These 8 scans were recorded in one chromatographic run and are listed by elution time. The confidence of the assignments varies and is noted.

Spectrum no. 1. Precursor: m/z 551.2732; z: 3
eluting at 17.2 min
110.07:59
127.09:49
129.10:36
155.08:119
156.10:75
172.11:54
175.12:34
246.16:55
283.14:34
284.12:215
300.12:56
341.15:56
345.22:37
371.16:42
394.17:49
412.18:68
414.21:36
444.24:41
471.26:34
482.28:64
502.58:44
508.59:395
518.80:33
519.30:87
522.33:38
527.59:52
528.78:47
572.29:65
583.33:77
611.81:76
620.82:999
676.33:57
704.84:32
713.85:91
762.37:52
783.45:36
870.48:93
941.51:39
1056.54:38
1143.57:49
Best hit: AGPGEPSDASK[Lactyl]THVAR, probable, 90%
Matched peaks:
620.82 y11(2+)
508.59 y14(3+)
284.12 PGE internal
155.08 GP internal
870.48 y7
713.85 y13(2+)
583.33 y5
611.81 y11-H2O(2+)
412.18 b5
572.29 y10(2+)
482.28 y4
110.07 imm. H
676.33 y12-H2O(2+)
341.15 GPGE internal
300.12 PSD internal
246.16 y2
527.59 y15(3+)
762.37 y14(2+)
127.09 GP-CO internal
394.17 b5-H2O
1143.57 y10
528.78 y9(2+)
371.16 GEPS internal
941.51 y8
1056.54 y9
345.22 y3
783.45 y6
175.12 y1
471.26 y8(2+)
283.14 b4
704.84 y13-H2O(2+)

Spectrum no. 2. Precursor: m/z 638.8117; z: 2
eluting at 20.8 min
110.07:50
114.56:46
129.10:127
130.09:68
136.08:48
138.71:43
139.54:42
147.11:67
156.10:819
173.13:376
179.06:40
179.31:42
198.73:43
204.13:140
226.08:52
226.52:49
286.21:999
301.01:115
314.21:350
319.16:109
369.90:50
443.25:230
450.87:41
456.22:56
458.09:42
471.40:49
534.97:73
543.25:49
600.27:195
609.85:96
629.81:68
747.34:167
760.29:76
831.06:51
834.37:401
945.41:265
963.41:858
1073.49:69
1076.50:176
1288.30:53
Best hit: K[Lactyl]LESFGSHDGK, probable, 90%
Matched peaks:
286.21 a2
963.41 y9
834.37 y8
173.13 a1
314.21 b2
945.41 y9-H2O
443.25 b3
600.27 y6
1076.50 y10
747.34 y7
204.13 y2
129.10 y1-H2O
319.16 y3
1073.49 b9
629.81 precursor-H2O(2+)
130.09 y1-NH3
147.11 y1
456.22 y4
110.07 imm. H
543.25 y5

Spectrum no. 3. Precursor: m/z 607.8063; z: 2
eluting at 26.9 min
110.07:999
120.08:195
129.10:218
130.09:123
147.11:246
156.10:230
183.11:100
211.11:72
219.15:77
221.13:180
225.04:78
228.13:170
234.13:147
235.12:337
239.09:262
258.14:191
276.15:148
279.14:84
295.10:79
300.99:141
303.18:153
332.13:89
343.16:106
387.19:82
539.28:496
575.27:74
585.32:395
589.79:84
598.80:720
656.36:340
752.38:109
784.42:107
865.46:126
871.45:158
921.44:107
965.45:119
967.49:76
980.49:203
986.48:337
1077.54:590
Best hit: HPDIK[Lactyl]FEEK, probable, 85%
Matched peaks:
110.07 imm. H
598.80 precursor-H2O(2+)
1077.54 y8
539.28 y8(2+)
235.12 b2
147.11 y1
129.10 y1-H2O
980.49 y7
120.08 imm. F
258.14 y2-H2O
276.15 y2
865.46 y6
130.09 y1-NH3
752.38 y5
921.44 b7-H2O
332.13 b3-H2O
387.19 y3-H2O

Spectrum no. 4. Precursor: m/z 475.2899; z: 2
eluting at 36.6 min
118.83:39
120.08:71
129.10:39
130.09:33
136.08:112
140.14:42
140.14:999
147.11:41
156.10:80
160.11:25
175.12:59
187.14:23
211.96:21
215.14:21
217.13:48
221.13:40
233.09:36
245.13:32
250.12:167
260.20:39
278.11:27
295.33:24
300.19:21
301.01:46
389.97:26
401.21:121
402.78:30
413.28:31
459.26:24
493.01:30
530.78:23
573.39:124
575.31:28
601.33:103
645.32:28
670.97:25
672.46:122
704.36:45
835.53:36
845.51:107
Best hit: NYVK[Lactyl]ILK, probable, 90%
Matched peaks:
250.12 a2
573.39 y4
672.46 y5
136.08 imm. Y
147.11 y1
129.10 y1-H2O
260.20 y2
835.53 y6
130.09 y1-NH3
413.28 VK[Lactyl]I internal
278.11 b2

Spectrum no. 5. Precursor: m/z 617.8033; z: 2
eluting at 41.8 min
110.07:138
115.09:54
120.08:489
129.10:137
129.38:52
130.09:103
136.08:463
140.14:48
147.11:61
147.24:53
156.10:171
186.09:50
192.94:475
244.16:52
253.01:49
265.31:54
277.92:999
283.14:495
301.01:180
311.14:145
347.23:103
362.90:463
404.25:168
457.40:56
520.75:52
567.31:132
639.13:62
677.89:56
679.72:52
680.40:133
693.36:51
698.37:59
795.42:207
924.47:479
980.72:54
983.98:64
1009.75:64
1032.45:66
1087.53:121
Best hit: FYEDLYGK[Lactyl]K, probable, 90%
Matched peaks:
283.14 a2
120.08 imm. F
924.47 y7
136.08 imm. Y
795.42 y6
404.25 y3
311.14 b2
129.10 y1-H2O
680.40 y5
567.31 y4
1087.53 y8
347.23 y2
130.09 y1-NH3
147.11 y1

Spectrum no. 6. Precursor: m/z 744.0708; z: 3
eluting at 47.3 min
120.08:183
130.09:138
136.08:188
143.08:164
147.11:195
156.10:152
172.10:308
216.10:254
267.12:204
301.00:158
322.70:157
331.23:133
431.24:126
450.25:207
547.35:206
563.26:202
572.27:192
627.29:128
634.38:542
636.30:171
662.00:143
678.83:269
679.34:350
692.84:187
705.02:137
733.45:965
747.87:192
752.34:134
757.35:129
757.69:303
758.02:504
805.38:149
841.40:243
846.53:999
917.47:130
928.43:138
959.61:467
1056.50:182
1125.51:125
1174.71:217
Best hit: AAAVHPMYSQSQ[Deamidated]LLVSK[hydroxyisobutyryl]ALK as its M+1 isotope, possible, 50%; else AAAVHPMYSQSQLLVSK[hydroxyisobutyryl]ALK as its M+2 isotope, possible, 40%
The extra dalton could be deamidation or an isotope peak.
Matched peaks under the best match:
841.40 b8
450.25 b5
563.26 b11-H2O(2+)
147.11 y1
572.27 b11(2+)
136.08 imm. Y
1056.50 b10
143.08 b2
130.09 y1-NH3
928.43 b9
331.23 y3
1125.51 b11-H2O

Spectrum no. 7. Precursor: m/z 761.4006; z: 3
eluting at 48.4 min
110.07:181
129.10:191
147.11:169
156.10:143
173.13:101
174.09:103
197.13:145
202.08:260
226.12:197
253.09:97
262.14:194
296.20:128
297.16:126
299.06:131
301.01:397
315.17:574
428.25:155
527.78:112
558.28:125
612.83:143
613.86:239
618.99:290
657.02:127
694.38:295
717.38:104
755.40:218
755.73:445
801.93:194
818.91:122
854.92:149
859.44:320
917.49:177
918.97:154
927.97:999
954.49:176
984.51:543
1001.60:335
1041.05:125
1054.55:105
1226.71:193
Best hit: NSLIHDGLAHGLHEAAK[Lactyl]ALDK, probable, 90%
Matched peaks:
927.97 y17(2+)
315.17 b3
984.51 y18(2+)
755.73 precursor-NH3(3+)
859.44 y16(2+)
694.38 y19(3+)
202.08 b2
755.40 precursor-H2O(3+)
801.93 y15(2+)
262.14 y2
129.10 y1-H2O
110.07 imm. H
917.49 y8
954.49 b18(2+)
147.11 y1
428.25 b4
918.97 b17(2+)
612.83 y11(2+)
297.16 b3-H2O
558.28 b11(2+)
1041.05 y19(2+)
818.91 b16(2+)
527.78 y9(2+)
1054.55 y9
174.09 a2
253.09 HD internal

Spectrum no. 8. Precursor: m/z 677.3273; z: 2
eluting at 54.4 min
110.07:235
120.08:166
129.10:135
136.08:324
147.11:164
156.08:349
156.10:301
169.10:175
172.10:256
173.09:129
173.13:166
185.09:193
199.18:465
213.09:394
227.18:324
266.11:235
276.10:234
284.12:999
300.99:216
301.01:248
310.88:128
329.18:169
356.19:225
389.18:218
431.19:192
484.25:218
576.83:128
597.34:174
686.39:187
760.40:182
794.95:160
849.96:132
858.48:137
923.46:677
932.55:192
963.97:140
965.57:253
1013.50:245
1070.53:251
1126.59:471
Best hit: DPAFYYIQK[Lactyl]H, probable, 90%
Matched peaks:
284.12 b3
923.46 y6
213.09 b2
156.08 y1
136.08 imm. Y
1070.53 y7
110.07 imm. H
266.11 b3-H2O
356.19 y2
484.25 y3
185.09 a2
431.19 b4
760.40 y5
169.10 PA internal
597.34 y4
329.18 QK[Lactyl] internal
120.08 imm. F

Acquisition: This sample is of Frankliniella sp. BIOUG14947-G11 origin. Survey of lysine lactylation across the proteome of the western flower thrips, a vector of plant viruses. Whole thrips proteins were digested and lactylated peptides were enriched with an anti-lactyllysine antibody; there are no experimental groups. Conditions of this sample: material: whole insect; extract: anti-lactyllysine immunoaffinity enrichment. Digested with trypsin. The spectra come from Q Exactive HF, and fragmentation was by HCD.